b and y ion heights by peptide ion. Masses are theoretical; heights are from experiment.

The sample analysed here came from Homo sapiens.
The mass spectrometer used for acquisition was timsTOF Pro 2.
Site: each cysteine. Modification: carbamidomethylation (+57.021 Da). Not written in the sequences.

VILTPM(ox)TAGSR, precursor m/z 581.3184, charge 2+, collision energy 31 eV
213.160 57 b2
326.244 24 b3
390.210 21 y4
427.292 45 b4
491.257 38 y5
638.293 18 y6
671.380 4 b6
735.345 100 y7
836.393 54 y8
949.477 79 y9

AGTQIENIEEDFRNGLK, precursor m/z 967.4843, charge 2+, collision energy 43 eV
358.172 70 b4
471.256 100 b5
734.431 70 y6
827.426 65 b8
849.458 63 y7
1107.543 72 y9
1200.538 27 b11
1220.627 66 y10
1334.670 71 y11
1463.713 24 y12

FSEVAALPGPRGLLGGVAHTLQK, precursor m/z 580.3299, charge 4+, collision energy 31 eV
364.150 15 b3
489.303 12 y4
626.362 19 y5
697.399 25 y6
752.441 44 y15++
800.968 100 y16++
857.510 21 y17++
893.028 34 y18++
928.547 29 y19++